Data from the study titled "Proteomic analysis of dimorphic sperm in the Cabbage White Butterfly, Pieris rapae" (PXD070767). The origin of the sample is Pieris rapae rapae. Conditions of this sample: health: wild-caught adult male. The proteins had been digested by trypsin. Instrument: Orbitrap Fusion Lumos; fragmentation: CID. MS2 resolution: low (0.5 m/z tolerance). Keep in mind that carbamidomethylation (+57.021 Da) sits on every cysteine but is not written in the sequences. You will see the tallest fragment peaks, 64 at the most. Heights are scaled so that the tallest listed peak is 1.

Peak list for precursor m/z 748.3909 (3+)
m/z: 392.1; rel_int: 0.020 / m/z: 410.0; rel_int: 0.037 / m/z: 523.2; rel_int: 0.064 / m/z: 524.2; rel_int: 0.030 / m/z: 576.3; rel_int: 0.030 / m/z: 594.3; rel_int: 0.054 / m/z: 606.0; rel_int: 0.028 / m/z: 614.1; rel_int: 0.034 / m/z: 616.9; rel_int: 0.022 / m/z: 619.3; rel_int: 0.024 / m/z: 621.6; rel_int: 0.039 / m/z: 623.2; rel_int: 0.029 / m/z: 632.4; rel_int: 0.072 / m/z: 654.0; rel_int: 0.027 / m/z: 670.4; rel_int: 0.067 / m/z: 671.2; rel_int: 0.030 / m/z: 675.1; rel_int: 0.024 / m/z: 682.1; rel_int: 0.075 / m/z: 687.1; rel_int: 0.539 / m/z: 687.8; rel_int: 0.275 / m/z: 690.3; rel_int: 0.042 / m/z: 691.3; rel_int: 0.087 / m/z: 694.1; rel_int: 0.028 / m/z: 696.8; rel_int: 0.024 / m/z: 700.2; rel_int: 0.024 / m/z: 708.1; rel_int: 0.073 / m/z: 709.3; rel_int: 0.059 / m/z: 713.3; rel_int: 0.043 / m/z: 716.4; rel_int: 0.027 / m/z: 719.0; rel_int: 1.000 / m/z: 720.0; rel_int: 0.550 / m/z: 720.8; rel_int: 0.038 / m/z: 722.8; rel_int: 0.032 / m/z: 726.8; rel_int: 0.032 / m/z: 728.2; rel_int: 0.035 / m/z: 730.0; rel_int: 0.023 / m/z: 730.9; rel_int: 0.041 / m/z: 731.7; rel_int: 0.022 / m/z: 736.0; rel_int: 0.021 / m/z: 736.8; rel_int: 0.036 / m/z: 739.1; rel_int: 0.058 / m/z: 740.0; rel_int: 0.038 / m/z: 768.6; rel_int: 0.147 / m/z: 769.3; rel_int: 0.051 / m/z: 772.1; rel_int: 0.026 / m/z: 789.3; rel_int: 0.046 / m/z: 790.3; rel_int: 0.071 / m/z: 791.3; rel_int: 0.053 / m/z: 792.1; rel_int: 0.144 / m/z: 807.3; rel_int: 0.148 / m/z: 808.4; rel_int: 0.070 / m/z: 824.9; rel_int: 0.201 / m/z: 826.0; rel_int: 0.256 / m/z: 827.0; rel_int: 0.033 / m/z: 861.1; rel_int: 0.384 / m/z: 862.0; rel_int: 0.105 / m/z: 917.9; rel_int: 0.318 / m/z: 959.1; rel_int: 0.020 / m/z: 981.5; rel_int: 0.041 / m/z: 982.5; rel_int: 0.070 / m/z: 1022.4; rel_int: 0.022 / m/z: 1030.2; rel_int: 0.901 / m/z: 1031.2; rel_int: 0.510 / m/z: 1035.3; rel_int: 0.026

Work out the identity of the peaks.
410.0 -> b4, 523.2 -> b5, 594.3 -> b6, 687.1 -> y18+++, 691.3 -> b7-NH3, 700.2 -> y6, 719.0 -> y12++, 768.6 -> y13++, 807.3 -> b8, 808.4 -> b8 isotope, 861.1 -> y15++, 917.9 -> y16++, 1030.2 -> y18++

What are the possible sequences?
  SPPQLANVPPPCREPSLVER - 99%

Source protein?
Uncharacterized protein (PIBRA_LOCUS324, A0A9P0SHD0, Pieris brassicae), residues 262 to 281; number of other genes with the same peptide: 1.

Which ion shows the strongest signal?
The ion y12++ accounts for m/z 719.0: the last 12 residues (PPPCREPSLVER), charge 2+.